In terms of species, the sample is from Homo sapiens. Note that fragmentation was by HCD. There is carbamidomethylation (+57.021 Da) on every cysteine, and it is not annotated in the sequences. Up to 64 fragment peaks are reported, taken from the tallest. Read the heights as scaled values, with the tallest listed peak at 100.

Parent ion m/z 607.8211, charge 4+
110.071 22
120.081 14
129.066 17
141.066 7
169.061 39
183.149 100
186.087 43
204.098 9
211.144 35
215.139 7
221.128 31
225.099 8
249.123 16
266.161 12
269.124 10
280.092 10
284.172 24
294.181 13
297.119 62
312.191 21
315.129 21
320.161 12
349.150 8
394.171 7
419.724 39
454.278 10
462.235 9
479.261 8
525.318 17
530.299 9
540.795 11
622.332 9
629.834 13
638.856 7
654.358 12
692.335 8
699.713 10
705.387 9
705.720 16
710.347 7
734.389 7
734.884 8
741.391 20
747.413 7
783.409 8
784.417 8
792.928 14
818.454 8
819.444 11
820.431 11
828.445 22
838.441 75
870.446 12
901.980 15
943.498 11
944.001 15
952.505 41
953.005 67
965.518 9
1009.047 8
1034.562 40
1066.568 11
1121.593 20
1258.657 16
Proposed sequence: EGQPITFAVQVHSPVPSEAGIHK - confident
Elemental formula: C109H170N30O33; Precursor mass error: +0.3 ppm; Explained intensity: 85%; Bond coverage: 15 of 22; Observed mass: 2427.255 Da
Peak annotations:
110.071 22 H immonium
120.081 14 F immonium
129.066 17 internal AG
141.066 7 none
169.061 39 b(2)-H2O
183.149 100 internal PI-CO
186.087 43 internal GQ
204.098 9 none
211.144 35 internal PI
215.139 7 internal IT
221.128 31 internal TF-CO
225.099 8 internal HS
249.123 16 internal TF
266.161 12 y(2)-H2O
269.124 10 none
280.092 10 none
284.172 24 y(2)
294.181 13 internal PVP
297.119 62 b(3)-H2O
312.191 21 internal PIT
315.129 21 b(3)
320.161 12 internal TFA
349.150 8 none
394.171 7 b(4)-H2O
419.724 39 y(8)^2+
454.278 10 y(4)
462.235 9 none
479.261 8 none
525.318 17 y(5)
530.299 9 internal PITFA
540.795 11 none
622.332 9 none
629.834 13 y(12)^2+
638.856 7 none
654.358 12 y(6)
692.335 8 none
699.713 10 none
705.387 9 y(20)^3+
705.720 16 y(20)^3+ iso1
710.347 7 none
734.389 7 y(14)-H2O^2+
734.884 8 y(14)-NH3^2+
741.391 20 y(7)
747.413 7 none
783.409 8 none
784.417 8 y(15)-NH3^2+
792.928 14 y(15)^2+
818.454 8 none
819.444 11 y(16)-H2O^2+
820.431 11 y(8)-H2O
828.445 22 y(16)^2+
838.441 75 y(8)
870.446 12 none
901.980 15 y(17)^2+
943.498 11 none
944.001 15 y(18)-NH3^2+
952.505 41 y(18)^2+
953.005 67 y(18)^2+ iso1
965.518 9 none
1009.047 8 y(19)^2+
1034.562 40 y(10)
1066.568 11 none
1121.593 20 y(11)
1258.657 16 y(12)